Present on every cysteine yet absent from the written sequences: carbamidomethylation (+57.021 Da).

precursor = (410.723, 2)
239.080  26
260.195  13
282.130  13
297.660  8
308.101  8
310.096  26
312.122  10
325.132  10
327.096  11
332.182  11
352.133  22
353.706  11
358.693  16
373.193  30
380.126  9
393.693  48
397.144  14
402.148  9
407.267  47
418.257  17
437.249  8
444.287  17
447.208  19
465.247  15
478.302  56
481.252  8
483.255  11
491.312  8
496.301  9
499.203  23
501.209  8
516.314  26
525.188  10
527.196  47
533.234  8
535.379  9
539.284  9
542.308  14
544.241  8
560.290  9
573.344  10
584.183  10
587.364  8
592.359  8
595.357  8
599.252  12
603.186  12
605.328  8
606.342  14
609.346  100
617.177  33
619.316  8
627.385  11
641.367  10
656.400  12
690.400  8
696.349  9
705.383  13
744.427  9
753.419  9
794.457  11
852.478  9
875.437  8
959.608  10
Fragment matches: 260.195 is y2 | 325.132 is b3-H2O | 353.706 is y6(2+) | 407.267 is y3 | 447.208 is int. PMAF | 478.302 is y4 | 560.290 is int. PMAFL | 609.346 is y5
Peptide: NPMAFLK (confidence 99%)
PTMs: none
Intensity explained: 26%
Cleavages seen: 5 of 6
Source protein: Lipoprotein (SAMN05444388_10516, A0A1M7BZZ2)
Protein positions: 110-116
Measured neutral mass: 819.431 Da

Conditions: The analysed material came from Flavobacterium johnsoniae. enzyme=trypsin. The peptides were measured on timsTOF Pro.